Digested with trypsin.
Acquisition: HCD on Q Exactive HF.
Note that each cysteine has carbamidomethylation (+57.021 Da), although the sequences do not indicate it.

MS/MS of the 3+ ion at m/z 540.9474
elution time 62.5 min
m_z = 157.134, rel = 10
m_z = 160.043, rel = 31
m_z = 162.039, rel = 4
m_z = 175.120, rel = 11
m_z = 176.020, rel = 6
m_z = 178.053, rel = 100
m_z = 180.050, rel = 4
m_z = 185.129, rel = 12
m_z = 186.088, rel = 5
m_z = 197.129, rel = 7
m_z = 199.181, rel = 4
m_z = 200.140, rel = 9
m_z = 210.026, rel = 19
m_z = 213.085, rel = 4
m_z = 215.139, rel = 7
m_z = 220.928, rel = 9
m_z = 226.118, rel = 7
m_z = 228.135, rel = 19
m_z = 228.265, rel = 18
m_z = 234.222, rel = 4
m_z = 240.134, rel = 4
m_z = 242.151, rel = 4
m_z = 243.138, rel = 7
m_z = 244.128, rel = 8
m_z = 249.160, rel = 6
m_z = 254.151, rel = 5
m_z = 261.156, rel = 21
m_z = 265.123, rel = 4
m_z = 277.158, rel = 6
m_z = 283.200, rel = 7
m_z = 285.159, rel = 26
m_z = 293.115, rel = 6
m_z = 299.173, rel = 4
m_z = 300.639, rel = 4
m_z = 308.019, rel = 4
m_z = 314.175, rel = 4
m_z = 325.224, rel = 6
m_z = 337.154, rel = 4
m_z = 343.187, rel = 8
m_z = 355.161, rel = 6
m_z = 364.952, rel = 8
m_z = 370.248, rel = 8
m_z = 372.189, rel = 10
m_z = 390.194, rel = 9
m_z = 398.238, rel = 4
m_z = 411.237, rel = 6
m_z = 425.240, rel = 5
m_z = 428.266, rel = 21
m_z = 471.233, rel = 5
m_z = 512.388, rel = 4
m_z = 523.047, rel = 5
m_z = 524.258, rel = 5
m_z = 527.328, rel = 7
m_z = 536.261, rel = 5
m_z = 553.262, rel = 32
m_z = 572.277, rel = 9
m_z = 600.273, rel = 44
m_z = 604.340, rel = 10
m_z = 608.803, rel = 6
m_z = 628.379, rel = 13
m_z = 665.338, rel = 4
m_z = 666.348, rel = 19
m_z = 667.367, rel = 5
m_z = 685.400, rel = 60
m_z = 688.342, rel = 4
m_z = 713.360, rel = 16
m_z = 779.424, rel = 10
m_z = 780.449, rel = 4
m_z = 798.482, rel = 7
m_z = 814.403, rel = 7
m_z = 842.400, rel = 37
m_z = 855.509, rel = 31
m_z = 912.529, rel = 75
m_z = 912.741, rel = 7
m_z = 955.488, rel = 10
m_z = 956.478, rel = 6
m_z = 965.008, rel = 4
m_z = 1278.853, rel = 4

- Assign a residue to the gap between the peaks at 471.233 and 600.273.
  Gap of 129.040 observed, consistent with residue mass 129.043 for glutamate (E).

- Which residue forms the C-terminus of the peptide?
  The residue is lysine (K).

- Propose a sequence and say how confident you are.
  ANREEIELLYENK
Confidence: 0.99

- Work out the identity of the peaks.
  600.273 b5
842.400 b7
553.262 y4
261.156 y2
666.348 y5
713.360 b6
955.488 b8
779.424 y6
372.189 y3-H2O
390.194 y3
572.277 a5
244.128 y2-NH3
814.403 a7
186.088 b2
471.233 b4
300.639 b5++

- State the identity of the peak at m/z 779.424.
  The m/z 779.424 peak is y6, meaning the last 6 residues (LLYENK), charge 1+.

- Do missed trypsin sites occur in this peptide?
  Missed sites: 1, after R3.